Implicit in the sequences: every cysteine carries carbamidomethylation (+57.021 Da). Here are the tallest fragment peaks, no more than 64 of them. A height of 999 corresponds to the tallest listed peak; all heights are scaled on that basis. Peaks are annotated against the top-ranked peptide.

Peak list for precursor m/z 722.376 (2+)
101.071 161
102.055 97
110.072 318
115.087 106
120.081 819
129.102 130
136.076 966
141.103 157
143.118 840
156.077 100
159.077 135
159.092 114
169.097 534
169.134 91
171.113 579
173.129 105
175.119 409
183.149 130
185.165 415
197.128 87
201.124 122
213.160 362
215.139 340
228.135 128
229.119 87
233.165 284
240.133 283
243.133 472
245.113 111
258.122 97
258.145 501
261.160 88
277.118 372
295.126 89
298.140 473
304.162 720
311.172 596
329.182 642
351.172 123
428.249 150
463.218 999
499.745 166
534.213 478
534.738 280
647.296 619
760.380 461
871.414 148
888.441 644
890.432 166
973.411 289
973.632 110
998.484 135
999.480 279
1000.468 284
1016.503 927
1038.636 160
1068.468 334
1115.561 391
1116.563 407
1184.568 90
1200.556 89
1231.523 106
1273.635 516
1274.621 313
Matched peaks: 101.07 is imm(Q), 102.06 is imm(E), 143.12 is a2, 159.08 is internal SA, 171.11 is b2, 175.12 is y1, 201.12 is internal LD-CO, 228.14 is internal VQ, 229.12 is internal LD, 240.13 is b3-H2O, 258.15 is b3, 304.16 is y2, 311.17 is b4-H2O, 329.18 is b4, 428.25 is b5, 499.75 is y8-H2O 2+, 534.21 is y4, 647.30 is y5, 760.38 is y6, 871.41 is y7-NH3, 888.44 is y7, 998.48 is y8-H2O, 999.48 is y8-NH3, 1016.50 is y8, 1115.56 is y9, 1116.56 is y9 isotope, 1273.64 is y11
Best candidate: AVSAVQQLLDDER
Estimated probability: 99%
Molecular formula: C60H102N18O23 | Share of listed intensity explained: 51% | Protein's organism: Homo sapiens | Residues the ladder does not order: A1-V2

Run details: Sample: Homo sapiens. Fragmentation | HCD.